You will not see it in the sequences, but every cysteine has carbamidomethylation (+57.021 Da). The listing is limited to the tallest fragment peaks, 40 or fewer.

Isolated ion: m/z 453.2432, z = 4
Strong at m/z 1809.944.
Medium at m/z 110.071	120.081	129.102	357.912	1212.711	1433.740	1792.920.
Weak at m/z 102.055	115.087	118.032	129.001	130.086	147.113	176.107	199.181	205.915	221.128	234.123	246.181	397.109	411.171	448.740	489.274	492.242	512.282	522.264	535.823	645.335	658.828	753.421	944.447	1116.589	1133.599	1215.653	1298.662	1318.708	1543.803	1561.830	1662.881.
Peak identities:
y(1): 147.113
y(2): 246.181
y(4): 512.282
y(6): 753.421
y(11): 1318.708
y(12): 1433.740
y(13): 1561.830
y(14): 1662.881
b(4): 492.242
b(8): 944.447
b(11): 1298.662
b(13)+++: 522.264
y(1)-H2O: 129.102
y(1)-NH3: 130.086
y(8)-H2O++: 489.274
y(13)-H2O: 1543.803
a(2): 221.128
parent-H2O++++: 448.740
parent: 1809.944
Imm-E: 102.055
Imm-H: 110.071
Imm-F: 120.081
Possible sequences:
1. FTKDVSHEIIQHEVK - 99%
Error: +0.9 ppm
Share of listed intensity explained: 70%
Neutral mass: 1808.944 Da
Order taken from the database: V5-E8, I10-Q11, H12-E13

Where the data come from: Taxon: Homo sapiens. Conditions of this sample: strain: HCT116; material: cells; treatment: DSP crosslinking; extract: immunoprecipitation, on-bead tryptic digest. Cleaved with trypsin. Spectrometer: Q Exactive Plus. Multiply charged fragments may be listed at their singly charged m/z, since the data were charge-deconvoluted.